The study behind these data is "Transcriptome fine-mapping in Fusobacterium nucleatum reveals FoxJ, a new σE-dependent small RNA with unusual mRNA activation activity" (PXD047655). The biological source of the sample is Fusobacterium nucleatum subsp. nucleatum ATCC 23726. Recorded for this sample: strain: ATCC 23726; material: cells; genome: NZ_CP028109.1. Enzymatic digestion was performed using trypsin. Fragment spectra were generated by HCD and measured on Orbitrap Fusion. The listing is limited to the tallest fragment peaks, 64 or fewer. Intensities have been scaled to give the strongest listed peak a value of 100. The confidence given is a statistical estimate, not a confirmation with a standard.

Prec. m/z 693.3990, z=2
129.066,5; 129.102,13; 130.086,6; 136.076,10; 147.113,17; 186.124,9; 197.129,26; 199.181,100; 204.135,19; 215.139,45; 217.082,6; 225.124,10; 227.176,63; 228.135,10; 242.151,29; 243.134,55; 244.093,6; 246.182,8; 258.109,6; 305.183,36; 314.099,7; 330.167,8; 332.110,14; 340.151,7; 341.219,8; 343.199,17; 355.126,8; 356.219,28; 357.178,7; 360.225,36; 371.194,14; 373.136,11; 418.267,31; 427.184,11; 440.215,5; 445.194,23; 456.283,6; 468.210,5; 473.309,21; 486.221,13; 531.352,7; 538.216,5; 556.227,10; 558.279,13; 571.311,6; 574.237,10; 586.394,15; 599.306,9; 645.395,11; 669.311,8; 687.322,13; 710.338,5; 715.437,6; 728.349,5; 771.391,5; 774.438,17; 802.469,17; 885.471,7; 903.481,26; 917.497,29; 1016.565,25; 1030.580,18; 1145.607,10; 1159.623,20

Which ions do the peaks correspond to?
y1: 147.113
y2: 246.182
y3: 360.225
y4: 473.309
y5: 586.394
y6: 715.437
y7: 802.469
y8: 917.497
y9: 1030.580
y10: 1159.623
b2: 227.176
b3: 356.219
y1-18: 129.102
y1-17: 130.086
y3-17: 343.199
y4-17: 456.283
y10-18^2: 571.311
a2: 199.181
int(DSE-18): 314.099
int(SEL): 330.167
int(DSE): 332.110
int(LIN): 341.219
int(EIDS): 445.194

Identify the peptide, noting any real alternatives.
ILEIDSELINVK
How sure: 0.99
Likely also present: GALELEENILTGK [z=2] - b2 129.066, y2 204.135, b3 242.151, y3 305.183, b4 371.194, y4 418.267, y5 531.352, y6 645.395, y7 774.438, y8 903.481, y9 1016.565, y10 1145.607